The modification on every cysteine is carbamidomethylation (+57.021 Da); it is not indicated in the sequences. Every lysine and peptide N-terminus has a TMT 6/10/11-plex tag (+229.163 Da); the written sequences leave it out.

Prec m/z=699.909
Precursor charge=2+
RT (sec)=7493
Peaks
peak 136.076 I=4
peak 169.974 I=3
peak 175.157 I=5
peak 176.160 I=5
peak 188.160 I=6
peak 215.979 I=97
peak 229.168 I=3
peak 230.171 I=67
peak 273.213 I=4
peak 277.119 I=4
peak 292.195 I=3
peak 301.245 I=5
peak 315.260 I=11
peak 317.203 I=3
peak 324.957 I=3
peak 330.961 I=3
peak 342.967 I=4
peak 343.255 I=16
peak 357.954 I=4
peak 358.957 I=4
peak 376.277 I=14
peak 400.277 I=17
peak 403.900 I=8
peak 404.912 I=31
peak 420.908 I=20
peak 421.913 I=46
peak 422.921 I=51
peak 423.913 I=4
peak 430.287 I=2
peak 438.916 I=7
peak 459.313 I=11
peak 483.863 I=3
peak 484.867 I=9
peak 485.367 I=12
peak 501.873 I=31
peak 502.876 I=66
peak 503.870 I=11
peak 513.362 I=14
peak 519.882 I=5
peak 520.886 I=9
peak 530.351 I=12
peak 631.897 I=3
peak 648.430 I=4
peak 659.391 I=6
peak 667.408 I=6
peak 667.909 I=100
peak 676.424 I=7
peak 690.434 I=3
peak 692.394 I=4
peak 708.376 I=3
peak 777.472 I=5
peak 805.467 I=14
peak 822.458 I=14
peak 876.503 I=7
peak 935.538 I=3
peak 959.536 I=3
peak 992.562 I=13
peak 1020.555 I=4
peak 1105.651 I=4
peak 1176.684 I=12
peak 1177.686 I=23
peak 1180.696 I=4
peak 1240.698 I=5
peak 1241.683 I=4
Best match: LGIYEAM(+15.99)K [good]
Molecular formula: C58[13C]8H109N11[15N]2O17S | Theoretical neutral mass: 1397.7994 Da | Cleavages seen: 7 of 7 | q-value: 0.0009 | Taxon: Mus musculus | Measured neutral mass: 1397.803 Da
Peak identities: 136.076 immonium Y, 230.171 cleaved tag, 315.260 a1, 343.255 b1, 376.277 y1, 400.277 b2, 459.313 y2-64, 485.367 a3, 513.362 b3, 530.351 y3-64, 648.430 a4, 659.391 y4-64, 667.909 precursor-64^2+, 676.424 b4, 777.472 a5, 805.467 b5, 822.458 y5-64, 876.503 b6, 935.538 y6-64, 959.536 b7-64, 992.562 y7-64

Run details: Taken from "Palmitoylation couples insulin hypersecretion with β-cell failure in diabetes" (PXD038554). Sample source (organism): Mus musculus. The digestion used trypsin. Analysis was carried out on Q Exactive HF.